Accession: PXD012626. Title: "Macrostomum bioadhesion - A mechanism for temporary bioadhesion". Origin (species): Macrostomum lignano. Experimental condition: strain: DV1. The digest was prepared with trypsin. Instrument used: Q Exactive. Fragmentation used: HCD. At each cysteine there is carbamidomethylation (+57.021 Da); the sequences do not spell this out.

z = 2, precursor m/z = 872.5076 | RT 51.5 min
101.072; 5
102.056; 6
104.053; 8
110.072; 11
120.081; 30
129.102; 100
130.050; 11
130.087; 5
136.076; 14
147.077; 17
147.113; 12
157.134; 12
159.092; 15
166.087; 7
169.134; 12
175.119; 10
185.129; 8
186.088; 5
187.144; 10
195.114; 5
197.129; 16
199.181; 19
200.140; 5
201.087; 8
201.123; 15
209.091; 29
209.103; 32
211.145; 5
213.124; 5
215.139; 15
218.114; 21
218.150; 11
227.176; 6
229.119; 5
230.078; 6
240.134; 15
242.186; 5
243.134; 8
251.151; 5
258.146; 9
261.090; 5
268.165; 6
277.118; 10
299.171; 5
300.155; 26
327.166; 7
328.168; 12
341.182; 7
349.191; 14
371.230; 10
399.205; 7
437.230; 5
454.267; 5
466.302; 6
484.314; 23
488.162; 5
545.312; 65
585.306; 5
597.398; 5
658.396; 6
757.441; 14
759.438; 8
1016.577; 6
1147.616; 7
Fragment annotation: immonium E (102.056); immonium M (104.053); y1-H2O (129.102); y1-NH3 (130.087); y1 (147.113); a2 (199.181); y2-H2O (200.140); y2-NH3 (201.123); y2 (218.150); b2 (227.176); int. SAV-H2O (240.134); int. SAV (258.146); int. PVM (328.168); y3 (349.191); int. IKE (371.230); int. PVMA (399.205); b4-H2O (466.302); b4 (484.314); y5 (545.312); b5 (597.398); y6 (658.396); y7 (759.438); y10 (1016.577); y11 (1147.616)
Plausible peptides:
  LIKEIMSAVTIPVMAK, 99%
Formula: C79H142N18O21S2; Monoisotopic mass: 1743.0038 Da; Precursor error: -1.8 ppm; Share of listed intensity explained: 47%; Observed mass: 1743.001 Da